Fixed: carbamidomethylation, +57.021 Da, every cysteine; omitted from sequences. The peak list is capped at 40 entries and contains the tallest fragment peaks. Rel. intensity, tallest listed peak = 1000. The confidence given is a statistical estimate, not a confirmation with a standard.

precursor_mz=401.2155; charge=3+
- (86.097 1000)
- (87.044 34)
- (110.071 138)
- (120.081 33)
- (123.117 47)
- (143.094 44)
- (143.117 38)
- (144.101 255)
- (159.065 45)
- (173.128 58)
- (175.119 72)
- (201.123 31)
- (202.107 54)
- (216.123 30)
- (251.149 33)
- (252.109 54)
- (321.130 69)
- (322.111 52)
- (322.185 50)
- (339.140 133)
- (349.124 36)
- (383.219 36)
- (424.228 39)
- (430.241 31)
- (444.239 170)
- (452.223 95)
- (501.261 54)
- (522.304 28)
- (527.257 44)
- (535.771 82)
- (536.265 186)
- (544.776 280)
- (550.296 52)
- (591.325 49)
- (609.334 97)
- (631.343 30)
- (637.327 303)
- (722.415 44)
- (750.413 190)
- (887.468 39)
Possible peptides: {"LSNHISS(+27.99)LFR": 0.65, "LSNHIS(+27.99)SLFR": 0.20}
The doubt is over which residue is modified.
Protein match: Glucose-6-phosphate 1-dehydrogenase (G6PD, P11413)
Location: 183-192
Organism: Homo sapiens
Neutral mass: 1200.625 Da
Peaks accounted for (best match):
m/z 86.097: Imm-L/I
m/z 110.071: Imm-H
m/z 120.081: Imm-F
m/z 173.128: a2
m/z 175.119: y1
m/z 201.123: b2
m/z 251.149: int. HI
m/z 252.109: int. NH
m/z 321.130: int. SNH-H2O
m/z 322.185: y2
m/z 339.140: int. SNH
m/z 424.228: a4
m/z 444.239: y7^2
m/z 452.223: b4
m/z 501.261: y8^2
m/z 535.771: y9-H2O^2
m/z 536.265: y9-NH3^2
m/z 544.776: y9^2
m/z 550.296: y4
m/z 637.327: y5
m/z 750.413: y6
m/z 887.468: y7

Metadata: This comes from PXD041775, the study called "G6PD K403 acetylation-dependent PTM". The material is from Homo sapiens. Anti-Flag immunoprecipitation of G6PD, SDS-PAGE band excision, DTT/iodoacetamide, in-gel trypsin digestion, C18 desalting; nano reversed-phase LC (Reprosil, 60 min gradient), Q Exactive Plus positive mode, top-10 HCD. Sample details: strain: HEK293T; material: immunoprecipitated Flag-tagged G6PD (gel band); extract: anti-Flag immunoprecipitation, in-gel tryptic digest. Digestion was done with trypsin. Method used for fragmentation: HCD.